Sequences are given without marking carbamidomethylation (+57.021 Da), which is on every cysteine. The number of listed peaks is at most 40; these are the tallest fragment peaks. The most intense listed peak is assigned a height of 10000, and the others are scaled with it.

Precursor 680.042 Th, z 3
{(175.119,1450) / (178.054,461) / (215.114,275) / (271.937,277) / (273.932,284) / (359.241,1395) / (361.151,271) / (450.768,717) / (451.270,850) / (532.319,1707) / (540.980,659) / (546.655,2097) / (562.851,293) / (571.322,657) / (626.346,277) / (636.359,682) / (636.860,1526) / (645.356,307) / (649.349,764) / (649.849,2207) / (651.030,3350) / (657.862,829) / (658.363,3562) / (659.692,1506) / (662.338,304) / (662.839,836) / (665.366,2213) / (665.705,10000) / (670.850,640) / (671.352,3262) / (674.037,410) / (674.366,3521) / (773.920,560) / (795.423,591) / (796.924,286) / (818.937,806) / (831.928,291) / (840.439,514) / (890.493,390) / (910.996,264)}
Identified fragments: 175.119 [y1], 359.241 [y3], 562.851 [y9²⁺], 571.322 [y5], 674.037 [parent-H2O³⁺], 674.366 [parent-NH3³⁺], 773.920 [b13-H2O²⁺], 831.928 [b14-NH3²⁺], 840.439 [b14²⁺]
Peptide candidates:
#1 TPSDVREEIIK(+43.01)RPDIAR (confidence 20%)
#2 (+43.01)-TPSDVREEIIKRPDIAR (confidence 15%)
These differ only in where the modification sits.

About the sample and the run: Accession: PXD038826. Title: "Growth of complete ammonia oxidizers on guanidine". The sample derives from Candidatus Nitrospira inopinata. Enzyme used for proteolysis: trypsin. Tandem mass spectra were obtained on Q Exactive HF by means of HCD fragmentation.